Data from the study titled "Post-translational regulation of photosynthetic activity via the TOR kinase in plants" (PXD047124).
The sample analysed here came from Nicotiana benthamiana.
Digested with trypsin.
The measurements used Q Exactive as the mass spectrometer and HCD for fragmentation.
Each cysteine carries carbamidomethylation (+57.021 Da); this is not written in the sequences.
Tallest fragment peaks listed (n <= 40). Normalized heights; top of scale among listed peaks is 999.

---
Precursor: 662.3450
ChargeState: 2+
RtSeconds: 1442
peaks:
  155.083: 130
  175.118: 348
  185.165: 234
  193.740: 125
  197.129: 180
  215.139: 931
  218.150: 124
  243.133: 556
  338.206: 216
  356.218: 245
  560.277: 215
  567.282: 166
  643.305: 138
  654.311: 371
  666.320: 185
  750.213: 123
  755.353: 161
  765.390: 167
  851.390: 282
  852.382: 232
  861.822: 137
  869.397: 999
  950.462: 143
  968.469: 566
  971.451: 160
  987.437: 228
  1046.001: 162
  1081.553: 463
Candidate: EILVNTSGSFEK - 99%
Theoretical neutral mass: 1322.6718 Da
Precursor error: +2.8 ppm
Cleavages seen: 6 of 11
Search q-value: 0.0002
Observed mass: 1322.675 Da
Order taken from the database: E1-I2, G8-K12
Assigned peaks: 215.139 (a2+) | 243.133 (b2+) | 338.206 (b3-H2O+) | 356.218 (b3+) | 567.282 (y5+) | 654.311 (y6+) | 755.353 (y7+) | 851.390 (y8-H2O+) | 852.382 (y8-NH3+) | 869.397 (y8+) | 950.462 (y9-H2O+) | 968.469 (y9+) | 1081.553 (y10+)